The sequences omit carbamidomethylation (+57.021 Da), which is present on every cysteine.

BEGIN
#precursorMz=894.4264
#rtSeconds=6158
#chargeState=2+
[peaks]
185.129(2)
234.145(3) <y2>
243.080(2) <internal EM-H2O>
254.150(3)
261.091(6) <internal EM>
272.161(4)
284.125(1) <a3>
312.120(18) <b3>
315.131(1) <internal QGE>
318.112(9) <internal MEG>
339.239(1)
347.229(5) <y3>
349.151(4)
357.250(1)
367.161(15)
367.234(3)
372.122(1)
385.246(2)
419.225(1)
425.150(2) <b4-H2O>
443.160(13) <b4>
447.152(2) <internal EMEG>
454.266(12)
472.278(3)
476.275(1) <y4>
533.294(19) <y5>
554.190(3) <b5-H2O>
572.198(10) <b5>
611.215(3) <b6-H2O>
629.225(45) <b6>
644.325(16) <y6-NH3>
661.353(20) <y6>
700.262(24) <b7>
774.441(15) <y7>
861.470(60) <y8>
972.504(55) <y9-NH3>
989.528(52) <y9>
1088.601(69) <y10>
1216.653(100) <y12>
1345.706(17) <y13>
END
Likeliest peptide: (pyro)-QAEMEGAVQSIQGELSK (confidence 0.99)
Modified residues: cyclisation to pyroglutamate on the N-terminus
Molecular formula: C74H122N20O29S
Share of listed intensity explained: 92%
Bond coverage: 13 of 16
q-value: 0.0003
Protein match: Caveolae-associated protein 1 (CAVIN1, Q6NZI2)
Protein's organism: Homo sapiens
Precursor neutral mass: 1786.838 Da
Stretches of unproven order: Q1-E3, S16-K17

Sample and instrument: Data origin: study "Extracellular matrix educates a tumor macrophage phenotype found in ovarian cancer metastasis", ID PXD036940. The sample material stems from Homo sapiens. The protein sample was treated with trypsin for digestion. Instrument: Q Exactive.